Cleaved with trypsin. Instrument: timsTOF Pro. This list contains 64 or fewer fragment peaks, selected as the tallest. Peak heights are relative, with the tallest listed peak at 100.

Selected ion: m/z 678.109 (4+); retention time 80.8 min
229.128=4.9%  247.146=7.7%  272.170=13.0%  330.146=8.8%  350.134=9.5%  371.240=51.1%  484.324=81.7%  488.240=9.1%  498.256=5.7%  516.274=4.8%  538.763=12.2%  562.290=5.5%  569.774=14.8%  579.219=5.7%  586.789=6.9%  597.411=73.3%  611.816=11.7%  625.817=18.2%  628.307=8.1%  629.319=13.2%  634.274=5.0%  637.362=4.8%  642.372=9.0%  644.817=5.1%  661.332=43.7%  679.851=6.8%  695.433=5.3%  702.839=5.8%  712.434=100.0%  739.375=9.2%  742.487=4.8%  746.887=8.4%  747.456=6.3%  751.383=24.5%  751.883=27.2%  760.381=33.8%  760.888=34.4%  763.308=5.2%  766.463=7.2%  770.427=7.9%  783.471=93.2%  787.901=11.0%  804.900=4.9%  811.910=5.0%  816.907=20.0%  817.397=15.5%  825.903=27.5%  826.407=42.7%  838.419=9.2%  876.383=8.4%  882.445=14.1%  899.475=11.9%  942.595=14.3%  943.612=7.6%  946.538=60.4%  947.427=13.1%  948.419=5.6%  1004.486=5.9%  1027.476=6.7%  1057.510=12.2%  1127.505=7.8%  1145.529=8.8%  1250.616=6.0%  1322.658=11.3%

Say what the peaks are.
272.170 y2; 371.240 y3; 484.324 y4; 597.411 y5; 712.434 y6; 783.471 y7; 946.538 y8; 247.146 b2; 1250.616 b10; 625.817 b10(2+); 661.332 b11(2+); 760.381 b13(2+); 825.903 b14(2+); 882.445 b15(2+); 751.383 b13-H2O(2+); 817.397 b14-NH3(2+); 330.146 internal-PTM; 350.134 internal-YAD; 579.219 internal-YDHY; 763.308 internal-PSYDHY; 751.883 b13-H2O(2+) iso1; 760.888 b13(2+) iso1; 826.407 b14(2+) iso1

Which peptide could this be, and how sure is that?
FVKPSYDHYIAPTMIYADLIVPR
Estimated confidence: very high

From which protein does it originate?
Uridine kinase (EDS130_LOCUS5983, A0A813UHM4, Adineta ricciae), residues 307 to 329 (shared; other genes: 9).

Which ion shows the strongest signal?
The signal at m/z 712.434 corresponds to y6, namely the last 6 residues (DLIVPR), charge 1+.

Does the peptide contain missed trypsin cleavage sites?
No, none.